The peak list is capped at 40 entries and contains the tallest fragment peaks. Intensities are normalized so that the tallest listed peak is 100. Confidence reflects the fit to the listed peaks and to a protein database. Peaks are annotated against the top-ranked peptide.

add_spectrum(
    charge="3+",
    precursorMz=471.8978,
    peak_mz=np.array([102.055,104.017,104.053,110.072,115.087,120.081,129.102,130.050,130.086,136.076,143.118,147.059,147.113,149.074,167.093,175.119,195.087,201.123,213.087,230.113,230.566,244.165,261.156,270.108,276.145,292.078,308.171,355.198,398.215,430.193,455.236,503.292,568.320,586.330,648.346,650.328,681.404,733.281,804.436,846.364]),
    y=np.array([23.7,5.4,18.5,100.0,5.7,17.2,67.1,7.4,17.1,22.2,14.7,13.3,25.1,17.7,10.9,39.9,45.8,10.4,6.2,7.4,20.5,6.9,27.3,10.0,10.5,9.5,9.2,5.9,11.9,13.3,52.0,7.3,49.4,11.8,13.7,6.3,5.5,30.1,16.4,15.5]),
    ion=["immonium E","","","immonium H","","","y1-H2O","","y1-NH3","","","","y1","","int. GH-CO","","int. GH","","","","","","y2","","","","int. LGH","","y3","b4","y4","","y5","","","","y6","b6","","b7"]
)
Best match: KGDEC[Propionamide]ELLGHNK
Match probability: 75%
Observed mass: 1412.672 Da

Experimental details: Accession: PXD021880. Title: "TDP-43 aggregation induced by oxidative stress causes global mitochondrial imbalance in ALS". The sample comes from Mus musculus. Enzyme used for proteolysis: trypsin. What were the spectra measured on? Q Exactive HF. Fragments with a clear isotope pattern were recalculated as singly charged ions.